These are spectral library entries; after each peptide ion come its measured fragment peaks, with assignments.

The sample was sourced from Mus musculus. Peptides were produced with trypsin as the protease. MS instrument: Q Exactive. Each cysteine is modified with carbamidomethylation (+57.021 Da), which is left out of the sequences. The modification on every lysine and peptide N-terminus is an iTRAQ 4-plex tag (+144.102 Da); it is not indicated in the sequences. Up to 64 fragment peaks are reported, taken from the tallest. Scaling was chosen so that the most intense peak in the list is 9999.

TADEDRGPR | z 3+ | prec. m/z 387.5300
BEGIN PEAKS
110.071 ... 2462
111.044 ... 970
112.087 ... 643 <imm(R-NH3)>
129.055 ... 1324
142.938 ... 1063
145.098 ... 706
145.108 ... 3825 <intact tag>
145.114 ... 476
147.065 ... 698
149.613 ... 481
149.620 ... 537
149.642 ... 543
158.093 ... 1099 <y1-NH3>
159.998 ... 1171
162.135 ... 688
163.119 ... 5460
164.920 ... 5127
175.119 ... 4566 <y1>
209.103 ... 1275
218.162 ... 480 <a1>
224.162 ... 807
224.999 ... 472
228.182 ... 716
243.151 ... 1722 <y4²⁺>
245.172 ... 1910
246.157 ... 744 <b1>
256.942 ... 555
259.152 ... 509
266.007 ... 561
272.171 ... 669 <y2>
273.168 ... 5070
279.997 ... 604
285.009 ... 6513
289.895 ... 464
291.180 ... 784
291.215 ... 3435
295.016 ... 688
295.912 ... 513
296.015 ... 501
300.664 ... 1123 <y5²⁺>
301.929 ... 651
302.831 ... 566
307.905 ... 1506
314.156 ... 594
325.916 ... 1008
326.181 ... 534
328.695 ... 870
329.193 ... 1471 <y3>
337.209 ... 5360
343.208 ... 457
355.070 ... 9999
355.215 ... 1098
365.185 ... 817 <y6²⁺>
371.205 ... 1205
374.180 ... 1471
401.214 ... 1069
404.961 ... 464
432.221 ... 2676 <b3>
489.206 ... 1904
501.277 ... 987
508.739 ... 797
529.310 ... 1004
559.332 ... 749
630.320 ... 2327
END PEAKS
ID confidence: high, 99%

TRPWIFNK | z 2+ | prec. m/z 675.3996
BEGIN PEAKS
110.071 ... 1309
112.087 ... 1011 <imm(R-NH3)>
120.081 ... 1140 <imm(F)>
136.076 ... 1181
145.108 ... 3616 <intact tag>
163.119 ... 687
175.119 ... 3412
218.161 ... 1071 <a1>
228.182 ... 1390
245.173 ... 720
246.156 ... 1183 <b1>
256.144 ... 1058 <int(PW-CO)>
273.167 ... 818
284.139 ... 2668 <int(PW)>
291.180 ... 572
291.214 ... 5412 <y1>
360.236 ... 2544
374.264 ... 736 <a2>
385.231 ... 2585 <b2-NH3>
388.199 ... 1036
388.230 ... 1406 <y2-NH3>
397.223 ... 1235 <int(PWI)>
401.286 ... 1458
402.257 ... 3792 <b2>
404.209 ... 775
405.258 ... 3954 <y2>
552.326 ... 5416 <y3>
576.327 ... 631
592.828 ... 769
640.367 ... 1344
645.354 ... 942
646.359 ... 1135
653.389 ... 1055
657.395 ... 839
665.409 ... 2729 <y4>
665.895 ... 576
666.395 ... 1881 <precursor-H2O²⁺>
666.888 ... 4727 <precursor-NH3²⁺>
668.364 ... 2430 <b4-NH3>
670.351 ... 656
753.452 ... 723
770.480 ... 1478
781.447 ... 2070 <b5-NH3>
851.493 ... 940 <y5>
917.548 ... 1179 <a6>
928.517 ... 637 <b6-NH3>
931.516 ... 946 <y6-NH3>
945.548 ... 843 <b6>
948.413 ... 685
948.541 ... 5178 <y6>
960.497 ... 954
961.502 ... 2355
962.484 ... 698
1031.596 ... 596 <a7>
1059.592 ... 1780 <b7>
1060.573 ... 3106
1076.527 ... 753
1077.600 ... 5051
1087.618 ... 932 <y7-NH3>
1187.541 ... 574
1187.690 ... 1139
1188.677 ... 1941
1204.557 ... 656
1205.693 ... 9999
END PEAKS
ID confidence: high, 99%

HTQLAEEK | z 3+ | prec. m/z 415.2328
BEGIN PEAKS
101.071 ... 1300 <imm(Q)>
102.055 ... 1355 <imm(E)>
110.071 ... 2718 <imm(H)>
129.066 ... 429
141.587 ... 483 <b1²⁺>
145.108 ... 2439 <intact tag>
145.113 ... 1146
155.082 ... 527
163.118 ... 1268
173.092 ... 906 <int(AE-CO)>
175.081 ... 799
175.119 ... 1598
178.612 ... 788
179.064 ... 673
181.069 ... 846
182.072 ... 996
183.106 ... 1178 <b2-H2O²⁺>
191.619 ... 2119
192.111 ... 459 <b2²⁺>
195.076 ... 503
197.128 ... 392
200.625 ... 3450
201.087 ... 611 <int(AE)>
213.087 ... 411
220.131 ... 811
228.182 ... 986
230.113 ... 384 <int(TQ)>
233.138 ... 847
234.128 ... 1025
242.144 ... 2911
246.157 ... 563
246.193 ... 665
247.135 ... 2041 <b3-H2O²⁺>
256.141 ... 2884 <b3²⁺>
281.167 ... 441
282.168 ... 2043 <b1>
289.212 ... 529
290.173 ... 749
291.215 ... 9999 <y1>
301.199 ... 561
326.965 ... 2008
336.718 ... 581
339.189 ... 566
344.205 ... 462
344.976 ... 3799
365.205 ... 1468 <b2-H2O>
383.215 ... 1963 <b2>
388.267 ... 1144
392.263 ... 535
400.242 ... 1212
402.246 ... 4227 <y2-H2O>
420.257 ... 5035 <y2>
465.271 ... 490
467.248 ... 1542
483.280 ... 1199 <a3>
493.264 ... 1853 <b3-H2O>
511.274 ... 5702 <b3>
531.289 ... 4137 <y3-H2O>
549.300 ... 3021 <y3>
557.304 ... 1608
584.316 ... 390
596.360 ... 436 <a4>
620.337 ... 2728 <y4>
624.359 ... 1182 <b4>
END PEAKS
ID confidence: high, 99%

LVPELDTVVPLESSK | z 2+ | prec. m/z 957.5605
BEGIN PEAKS
102.555 ... 413
110.071 ... 2170
120.081 ... 510
120.220 ... 495
135.121 ... 464
136.076 ... 776
136.167 ... 463
136.669 ... 503
145.109 ... 6181 <intact tag>
156.235 ... 590
175.119 ... 2459
183.149 ... 665
188.150 ... 541
191.083 ... 663
199.108 ... 1301 <int(PE-CO)>
218.162 ... 636
227.103 ... 2605 <int(PE)>
230.198 ... 2593 <a1>
242.073 ... 757
248.026 ... 588
258.193 ... 5703 <b1>
275.356 ... 705
276.149 ... 808
291.215 ... 3862 <y1>
298.139 ... 1027
340.186 ... 1356 <int(PEL)>
353.105 ... 2649
357.262 ... 2866 <b2>
378.247 ... 2031 <y2>
407.202 ... 1033
411.247 ... 1266
455.214 ... 2497 <int(PELD)>
465.279 ... 3278 <y3>
466.191 ... 791
472.286 ... 1200
533.290 ... 791
535.448 ... 753
538.255 ... 1315
576.314 ... 872 <y4-H2O>
583.359 ... 1538 <b4>
637.320 ... 1258
655.330 ... 1017 <int(PELDTV)>
786.443 ... 856 <y6-H2O>
791.454 ... 763
804.459 ... 9999 <y6>
848.384 ... 740
903.529 ... 1656 <y7>
913.525 ... 762
940.530 ... 654
971.781 ... 763
1056.547 ... 996
1734.781 ... 745
1802.807 ... 833
1880.801 ... 806
END PEAKS
ID confidence: fairly high, 90%